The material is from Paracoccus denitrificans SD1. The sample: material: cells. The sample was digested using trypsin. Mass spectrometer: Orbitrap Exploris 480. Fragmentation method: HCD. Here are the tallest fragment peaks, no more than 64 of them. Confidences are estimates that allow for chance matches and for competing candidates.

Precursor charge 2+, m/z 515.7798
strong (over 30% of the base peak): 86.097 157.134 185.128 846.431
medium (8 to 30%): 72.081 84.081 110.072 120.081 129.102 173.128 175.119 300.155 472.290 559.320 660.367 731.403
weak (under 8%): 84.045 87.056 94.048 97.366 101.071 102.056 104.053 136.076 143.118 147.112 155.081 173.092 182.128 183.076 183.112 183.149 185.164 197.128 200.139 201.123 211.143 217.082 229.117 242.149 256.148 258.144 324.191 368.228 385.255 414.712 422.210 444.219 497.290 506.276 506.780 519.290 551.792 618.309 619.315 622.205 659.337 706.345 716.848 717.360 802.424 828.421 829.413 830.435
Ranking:
1) AIDATSSPIR (prob. 99%)
Modified residues: none
Error: -0.4 ppm
Share of listed intensity explained: 62%
Bond coverage: 7 of 9
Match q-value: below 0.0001
Order not shown by the fragments: A1-I2, P8-I9
Peak assignments: immonium L/I at 86.097, internal AT-H2O at 155.081, a2 at 157.134, internal AT at 173.092, y1 at 175.119, internal PI-CO at 183.149, b2 at 185.128, internal ID-CO at 201.123, internal PI at 211.143, internal ID at 229.117, b3 at 300.155, y3-NH3 at 368.228, y3 at 385.255, y8-H2O^2 at 414.712, y4 at 472.290, y5 at 559.320, y6 at 660.367, y7 at 731.403, y8-H2O at 828.421, y8 at 846.431